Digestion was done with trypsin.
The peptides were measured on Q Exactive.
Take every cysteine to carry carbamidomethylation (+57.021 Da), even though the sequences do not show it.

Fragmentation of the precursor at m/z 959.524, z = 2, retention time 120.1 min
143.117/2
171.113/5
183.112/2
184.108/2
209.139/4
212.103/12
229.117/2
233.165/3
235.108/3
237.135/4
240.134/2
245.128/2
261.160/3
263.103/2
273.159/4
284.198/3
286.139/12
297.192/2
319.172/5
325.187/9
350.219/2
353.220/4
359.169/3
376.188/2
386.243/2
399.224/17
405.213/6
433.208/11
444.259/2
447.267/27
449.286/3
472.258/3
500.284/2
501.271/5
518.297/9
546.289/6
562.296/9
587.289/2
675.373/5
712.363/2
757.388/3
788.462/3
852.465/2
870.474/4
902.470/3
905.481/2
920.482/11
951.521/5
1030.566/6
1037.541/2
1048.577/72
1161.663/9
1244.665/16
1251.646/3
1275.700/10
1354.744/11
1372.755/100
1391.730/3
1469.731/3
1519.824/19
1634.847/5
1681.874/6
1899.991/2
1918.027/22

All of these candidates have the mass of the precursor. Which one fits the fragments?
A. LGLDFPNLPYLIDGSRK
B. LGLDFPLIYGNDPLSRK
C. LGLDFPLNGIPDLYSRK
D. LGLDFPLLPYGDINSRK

It is A, LGLDFPNLPYLIDGSRK. b and y ions matched in the spectrum: 17 for A, 8 for B, 10 for C and 8 for D.

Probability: 99%
Matched peaks: [(143.12, "a2"), (171.11, "b2"), (184.11, "internal-PN-CO"), (212.10, "internal-PN"), (229.12, "internal-LD"), (235.11, "internal-DF-CO"), (245.13, "internal-FP"), (263.10, "internal-DF"), (284.20, "b3"), (286.14, "internal-GLD"), (325.19, "internal-PNL"), (359.17, "internal-FPN"), (376.19, "internal-LDF"), (399.22, "b4"), (433.21, "internal-GLDF"), (447.27, "y4"), (472.26, "internal-FPNL"), (518.30, "a5"), (546.29, "b5"), (562.30, "y5"), (675.37, "y6"), (757.39, "b7"), (788.46, "y7"), (852.47, "b8-H2O"), (870.47, "b8"), (951.52, "y8"), (1030.57, "y9-H2O"), (1048.58, "y9"), (1161.66, "y10"), (1275.70, "y11"), (1354.74, "y12-H2O"), (1372.76, "y12"), (1519.82, "y13"), (1634.85, "y14")]